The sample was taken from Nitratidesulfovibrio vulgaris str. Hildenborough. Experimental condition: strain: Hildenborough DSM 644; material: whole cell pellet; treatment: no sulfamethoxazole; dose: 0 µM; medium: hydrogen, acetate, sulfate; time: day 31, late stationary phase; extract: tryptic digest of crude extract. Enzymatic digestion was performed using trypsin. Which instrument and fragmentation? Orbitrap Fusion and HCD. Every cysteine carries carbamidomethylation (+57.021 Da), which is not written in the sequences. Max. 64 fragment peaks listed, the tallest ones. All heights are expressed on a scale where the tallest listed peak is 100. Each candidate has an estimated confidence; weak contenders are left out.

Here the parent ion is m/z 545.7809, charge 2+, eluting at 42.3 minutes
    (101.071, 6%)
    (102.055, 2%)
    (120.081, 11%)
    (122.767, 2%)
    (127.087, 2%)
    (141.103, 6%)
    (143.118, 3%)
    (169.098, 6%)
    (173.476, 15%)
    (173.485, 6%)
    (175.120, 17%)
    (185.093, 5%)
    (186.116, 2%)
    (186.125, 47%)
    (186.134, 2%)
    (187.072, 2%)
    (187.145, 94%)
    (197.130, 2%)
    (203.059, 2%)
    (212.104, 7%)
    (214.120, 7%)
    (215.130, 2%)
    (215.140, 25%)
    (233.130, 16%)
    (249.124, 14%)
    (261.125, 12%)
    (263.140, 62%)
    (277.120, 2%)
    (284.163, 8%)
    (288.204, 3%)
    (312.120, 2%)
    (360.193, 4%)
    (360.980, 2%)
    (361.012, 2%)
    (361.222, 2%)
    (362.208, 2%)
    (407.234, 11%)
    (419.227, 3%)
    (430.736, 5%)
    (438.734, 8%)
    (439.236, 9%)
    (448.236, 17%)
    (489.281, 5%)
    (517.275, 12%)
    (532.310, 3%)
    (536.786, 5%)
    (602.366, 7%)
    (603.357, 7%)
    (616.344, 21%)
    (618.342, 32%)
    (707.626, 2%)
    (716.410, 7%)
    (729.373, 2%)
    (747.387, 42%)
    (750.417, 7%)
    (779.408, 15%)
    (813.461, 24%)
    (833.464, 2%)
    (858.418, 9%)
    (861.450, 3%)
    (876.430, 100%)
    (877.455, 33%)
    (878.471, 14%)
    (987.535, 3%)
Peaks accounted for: y1+ = 175.120; y2+ = 288.204; y3+ = 448.236; y5+ = 618.342; y6+ = 747.387; y7+ = 876.430; b2+ = 215.140; y6-H2O+ = 729.373; y7-H2O+ = 858.418; b2-H2O+ = 197.130; a2+ = 187.145; imm. E = 102.055
Top candidate: TLEEAVCLR
Match confidence: 99%
Not ruled out: none
Formula: C45H79N13O16S
Calculated mass: 1089.5488 Da
Precursor mass error: -1.5 ppm
Share of listed intensity explained: 43%
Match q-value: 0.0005
Species: Nitratidesulfovibrio vulgaris
Precursor neutral mass: 1089.547 Da
Order not fixed by the main ion series: T1-L2, A5-V6
Likely co-fragmented peptide: FEPNLQSVR (2+), giving b2+ = 277.120; y3+ = 361.222; y4+ = 489.281; y5+ = 602.366; y6+ = 716.410; y7+ = 813.461